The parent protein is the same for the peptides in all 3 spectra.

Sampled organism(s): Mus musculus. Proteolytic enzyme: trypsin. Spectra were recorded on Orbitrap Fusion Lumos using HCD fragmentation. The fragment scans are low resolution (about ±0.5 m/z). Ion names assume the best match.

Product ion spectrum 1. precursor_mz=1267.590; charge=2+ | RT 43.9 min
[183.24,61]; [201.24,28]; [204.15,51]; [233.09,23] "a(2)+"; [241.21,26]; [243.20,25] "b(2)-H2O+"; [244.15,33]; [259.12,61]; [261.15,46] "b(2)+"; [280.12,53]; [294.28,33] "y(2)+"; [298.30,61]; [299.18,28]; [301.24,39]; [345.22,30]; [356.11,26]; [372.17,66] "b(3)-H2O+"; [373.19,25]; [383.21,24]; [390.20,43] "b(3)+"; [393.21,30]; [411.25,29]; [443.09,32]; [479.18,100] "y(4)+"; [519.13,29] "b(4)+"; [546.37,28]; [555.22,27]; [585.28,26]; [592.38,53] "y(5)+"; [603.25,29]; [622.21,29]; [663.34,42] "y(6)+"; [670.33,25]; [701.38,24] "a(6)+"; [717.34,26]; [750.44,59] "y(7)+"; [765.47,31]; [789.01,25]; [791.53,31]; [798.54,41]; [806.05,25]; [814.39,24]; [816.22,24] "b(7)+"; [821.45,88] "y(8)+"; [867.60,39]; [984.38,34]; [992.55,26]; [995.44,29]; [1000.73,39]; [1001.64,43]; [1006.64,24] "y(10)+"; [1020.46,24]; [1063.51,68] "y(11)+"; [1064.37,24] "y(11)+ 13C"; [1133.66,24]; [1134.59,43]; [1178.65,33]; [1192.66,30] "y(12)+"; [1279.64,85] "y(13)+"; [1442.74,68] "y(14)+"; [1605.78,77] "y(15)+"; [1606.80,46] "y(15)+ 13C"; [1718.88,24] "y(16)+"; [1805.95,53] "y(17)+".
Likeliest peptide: EMEEPISIYYSEGGQASAIGQFK 99%

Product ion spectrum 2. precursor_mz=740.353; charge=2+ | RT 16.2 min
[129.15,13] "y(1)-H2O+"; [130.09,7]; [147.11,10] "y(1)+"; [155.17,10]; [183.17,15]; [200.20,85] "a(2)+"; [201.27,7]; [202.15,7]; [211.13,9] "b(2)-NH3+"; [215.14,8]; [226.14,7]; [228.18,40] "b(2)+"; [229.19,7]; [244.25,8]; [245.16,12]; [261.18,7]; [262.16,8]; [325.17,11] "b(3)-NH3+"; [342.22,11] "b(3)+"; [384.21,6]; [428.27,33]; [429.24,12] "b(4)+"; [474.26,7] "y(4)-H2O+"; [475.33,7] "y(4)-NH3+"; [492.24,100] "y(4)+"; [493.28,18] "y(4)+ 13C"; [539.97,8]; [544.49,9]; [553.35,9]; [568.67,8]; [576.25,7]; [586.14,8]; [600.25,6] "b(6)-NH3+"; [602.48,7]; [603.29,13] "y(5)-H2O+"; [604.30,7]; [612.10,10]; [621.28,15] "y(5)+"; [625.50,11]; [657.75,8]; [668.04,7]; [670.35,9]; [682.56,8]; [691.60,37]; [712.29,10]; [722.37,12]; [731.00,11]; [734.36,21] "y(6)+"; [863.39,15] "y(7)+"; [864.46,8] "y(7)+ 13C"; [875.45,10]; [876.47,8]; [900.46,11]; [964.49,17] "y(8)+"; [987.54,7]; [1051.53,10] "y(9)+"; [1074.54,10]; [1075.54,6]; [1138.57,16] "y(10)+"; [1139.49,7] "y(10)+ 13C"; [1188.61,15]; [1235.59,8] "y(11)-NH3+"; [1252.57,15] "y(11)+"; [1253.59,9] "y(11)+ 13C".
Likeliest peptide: NLNSSTELEPM[Oxidation]TK 99%

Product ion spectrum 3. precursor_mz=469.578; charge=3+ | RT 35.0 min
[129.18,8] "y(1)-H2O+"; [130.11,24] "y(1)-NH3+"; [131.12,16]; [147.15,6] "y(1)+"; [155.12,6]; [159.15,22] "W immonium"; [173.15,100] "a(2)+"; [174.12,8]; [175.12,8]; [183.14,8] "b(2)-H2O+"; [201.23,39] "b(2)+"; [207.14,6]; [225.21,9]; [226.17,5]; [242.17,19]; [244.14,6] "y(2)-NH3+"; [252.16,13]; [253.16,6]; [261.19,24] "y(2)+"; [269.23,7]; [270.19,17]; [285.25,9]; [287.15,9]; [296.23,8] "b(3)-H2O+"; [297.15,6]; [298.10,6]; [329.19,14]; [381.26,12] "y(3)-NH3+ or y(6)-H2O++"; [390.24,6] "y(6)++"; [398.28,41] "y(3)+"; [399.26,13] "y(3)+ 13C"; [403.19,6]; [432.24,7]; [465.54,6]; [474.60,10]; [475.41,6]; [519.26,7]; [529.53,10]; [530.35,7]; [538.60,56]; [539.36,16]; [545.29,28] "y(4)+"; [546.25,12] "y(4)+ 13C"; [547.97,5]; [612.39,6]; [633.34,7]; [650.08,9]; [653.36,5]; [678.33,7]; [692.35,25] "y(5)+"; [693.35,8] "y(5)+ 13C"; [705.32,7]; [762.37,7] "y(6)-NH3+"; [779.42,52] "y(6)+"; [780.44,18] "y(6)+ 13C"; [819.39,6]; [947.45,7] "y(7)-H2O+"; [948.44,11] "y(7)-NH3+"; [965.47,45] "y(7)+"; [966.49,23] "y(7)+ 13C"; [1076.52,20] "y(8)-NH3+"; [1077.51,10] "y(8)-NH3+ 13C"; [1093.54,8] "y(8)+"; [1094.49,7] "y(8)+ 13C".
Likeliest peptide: LSIQWSFFHNK 99%

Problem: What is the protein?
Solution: V-set and immunoglobulin domain-containing protein 1 (Vsig1, Q9D2J4).

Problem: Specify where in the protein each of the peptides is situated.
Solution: LSIQWSFFHNK (56-66), EMEEPISIYYSEGGQASAIGQFK (67-89), NLNSSTELEPMTK (270-282).

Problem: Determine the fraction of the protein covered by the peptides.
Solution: A total of 47 of 407 residues (12%).